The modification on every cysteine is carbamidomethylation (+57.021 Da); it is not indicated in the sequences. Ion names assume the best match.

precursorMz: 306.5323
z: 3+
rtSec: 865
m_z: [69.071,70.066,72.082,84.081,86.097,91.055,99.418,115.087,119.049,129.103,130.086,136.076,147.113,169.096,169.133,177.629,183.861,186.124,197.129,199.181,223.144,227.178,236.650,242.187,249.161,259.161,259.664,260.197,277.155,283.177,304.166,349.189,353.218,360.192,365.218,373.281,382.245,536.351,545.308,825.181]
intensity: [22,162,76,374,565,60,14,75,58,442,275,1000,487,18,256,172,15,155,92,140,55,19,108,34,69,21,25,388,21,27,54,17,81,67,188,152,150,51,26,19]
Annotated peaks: {"y(1)+ +K": 147.113, "y(2)+ +L": 260.197, "y(3)+ +I": 373.281, "y(4)+ +Y": 536.351, "b(2)+ +GK": 186.124, "b(3)+ +P": 283.177, "b(4)+ +V": 382.245, "b(5)+ +Y": 545.308, "y(1)-H2O+": 129.103, "y(1)-NH3+": 130.086, "y(2)-H2O+": 242.187, "b(2)-NH3+": 169.096, "b(4)-NH3+": 365.218, "int. PV-CO": 169.133, "int. PV": 197.129, "int. IL-CO": 199.181, "int. IL": 227.178, "int. YI-CO": 249.161, "int. YI": 277.155, "int. PVY": 360.192, "immonium P": 70.066, "immonium V": 72.082, "immonium K-NH3": 84.081, "immonium L/I": 86.097, "immonium Y": 136.076}
Potential peptides:
1) GKPVYILK, 99%
Modified residues: none
Calculated monoisotopic mass: 916.5746 Da
Explained intensity: 87%
Bonds covered: 6 of 7
Measured neutral mass: 916.575 Da
Order not shown by the fragments: G1-K2

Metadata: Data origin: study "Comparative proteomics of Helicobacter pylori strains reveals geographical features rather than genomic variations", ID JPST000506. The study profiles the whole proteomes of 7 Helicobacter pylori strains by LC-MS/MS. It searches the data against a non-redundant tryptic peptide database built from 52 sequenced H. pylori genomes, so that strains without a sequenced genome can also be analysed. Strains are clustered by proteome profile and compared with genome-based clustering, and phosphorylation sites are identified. Sample conditions: organism: Helicobacter pylori. Digest: trypsin.